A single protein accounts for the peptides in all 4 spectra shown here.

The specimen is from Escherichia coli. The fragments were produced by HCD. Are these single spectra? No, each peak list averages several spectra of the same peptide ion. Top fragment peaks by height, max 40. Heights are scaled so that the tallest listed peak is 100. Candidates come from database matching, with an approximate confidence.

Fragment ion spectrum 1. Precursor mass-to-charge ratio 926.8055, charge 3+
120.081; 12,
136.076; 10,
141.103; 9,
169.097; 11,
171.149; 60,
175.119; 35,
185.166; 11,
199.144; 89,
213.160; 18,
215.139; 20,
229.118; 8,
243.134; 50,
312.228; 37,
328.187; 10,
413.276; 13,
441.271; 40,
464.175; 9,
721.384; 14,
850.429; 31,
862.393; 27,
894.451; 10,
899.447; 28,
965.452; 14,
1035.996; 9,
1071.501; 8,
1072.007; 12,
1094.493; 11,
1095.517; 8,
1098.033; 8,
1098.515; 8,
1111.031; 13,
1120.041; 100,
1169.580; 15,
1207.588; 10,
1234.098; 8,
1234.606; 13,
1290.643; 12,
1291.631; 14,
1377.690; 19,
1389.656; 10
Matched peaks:
175.119	y1
721.384	y7
850.429	y8
965.452	y9
1094.493	y10
1207.588	y11
1377.690	y13
899.447	y17^2
1035.996	y20^2
1120.041	y22^2
1169.580	y23^2
1234.098	y24^2
1290.643	y25^2
199.144	b2
312.228	b3
441.271	b4
1111.031	y22-18^2
171.149	a2
413.276	a4
141.103	int PA-28
169.097	int PA
185.166	int VL-28
213.160	int VL
215.139	int LE-28
229.118	int EV
243.134	int LE
1234.606	y24^2 isotope
Matches:
- VVLEVPASADGILDAVLEDEGTTVTSR with a sodium ion in place of a proton (+21.982 Da) (unlocalised), 99%

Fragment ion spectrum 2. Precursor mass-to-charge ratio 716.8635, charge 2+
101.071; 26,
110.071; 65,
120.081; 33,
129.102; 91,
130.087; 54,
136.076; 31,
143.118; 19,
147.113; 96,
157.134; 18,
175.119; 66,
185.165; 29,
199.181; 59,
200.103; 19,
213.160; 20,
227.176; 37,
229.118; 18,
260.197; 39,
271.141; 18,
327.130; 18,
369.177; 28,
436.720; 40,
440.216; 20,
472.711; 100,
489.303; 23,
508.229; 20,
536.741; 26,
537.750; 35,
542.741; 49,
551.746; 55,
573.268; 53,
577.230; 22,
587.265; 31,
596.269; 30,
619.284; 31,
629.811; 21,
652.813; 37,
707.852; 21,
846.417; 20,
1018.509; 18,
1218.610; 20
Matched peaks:
147.113	y1
260.197	y2
489.303	y5
227.176	b2
472.711	b8^2
508.229	b9^2
551.746	b10^2
587.265	b11^2
129.102	y1-18
130.087	y1-17
542.741	b10-18^2
199.181	a2
707.852	p-18^2
229.118	int LD
110.071	immonium H
Matches:
- LLAEHNLDASAIK, carrying a potassium ion in place of a proton (+37.956 Da) at an undetermined site, 99%

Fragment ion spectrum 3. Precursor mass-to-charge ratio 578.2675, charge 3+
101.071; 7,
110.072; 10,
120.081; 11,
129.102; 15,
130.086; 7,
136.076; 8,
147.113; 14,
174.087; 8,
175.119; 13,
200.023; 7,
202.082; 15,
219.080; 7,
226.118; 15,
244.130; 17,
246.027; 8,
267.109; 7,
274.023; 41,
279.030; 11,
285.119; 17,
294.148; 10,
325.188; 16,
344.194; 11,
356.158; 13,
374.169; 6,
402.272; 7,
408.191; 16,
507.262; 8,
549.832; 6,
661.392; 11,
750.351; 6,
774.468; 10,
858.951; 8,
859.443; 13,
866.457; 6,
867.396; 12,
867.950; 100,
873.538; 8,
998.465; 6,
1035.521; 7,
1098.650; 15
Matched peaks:
147.113	y1
294.148	y2
408.191	y3
507.262	y4
750.351	y6
998.465	y8
202.082	b2
374.169	b4
129.102	y1-18
130.086	y1-17
344.194	y3-64
1035.521	y9-64
285.119	b3-18
356.158	b4-18
174.087	a2
120.081	immonium F
Matches:
- NSTAM[Oxidation]LTTFNEVNM[Oxidation]K, 99%

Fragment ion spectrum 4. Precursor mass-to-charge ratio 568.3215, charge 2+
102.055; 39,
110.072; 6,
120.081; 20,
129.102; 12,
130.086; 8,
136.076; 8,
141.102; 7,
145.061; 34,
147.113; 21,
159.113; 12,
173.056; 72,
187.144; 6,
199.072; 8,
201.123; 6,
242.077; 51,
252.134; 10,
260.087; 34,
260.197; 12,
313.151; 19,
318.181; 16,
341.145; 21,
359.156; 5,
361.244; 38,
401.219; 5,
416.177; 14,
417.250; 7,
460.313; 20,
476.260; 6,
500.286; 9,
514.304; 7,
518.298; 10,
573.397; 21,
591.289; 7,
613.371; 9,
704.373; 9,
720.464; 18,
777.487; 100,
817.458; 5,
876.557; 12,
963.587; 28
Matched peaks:
147.113	y1
260.197	y2
361.244	y3
460.313	y4
573.397	y5
720.464	y6
777.487	y7
876.557	y8
963.587	y9
173.056	b1
260.087	b2
359.156	b3
416.177	b4
129.102	y1-18
130.086	y1-17
242.077	b2-18
341.145	b3-18
145.061	a1
201.123	int VT
318.181	int GFL
417.250	int VGFL
102.055	immonium E
120.081	immonium F
Matches:
- [Carbamyl]-ESVGFLVTIK, 99%

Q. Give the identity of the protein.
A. Dihydrolipoyllysine-residue succinyltransferase component of 2-oxoglutarate dehydrogenase complex (sucB, P0AFG6).

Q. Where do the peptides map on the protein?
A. VVLEVPASADGILDAVLEDEGTTVTSR (45-71), LLAEHNLDASAIK (121-133), NSTAMLTTFNEVNMK (197-211), ESVGFLVTIK (383-392).

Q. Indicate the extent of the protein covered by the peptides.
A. That is 65 of 405 residues, so 16%.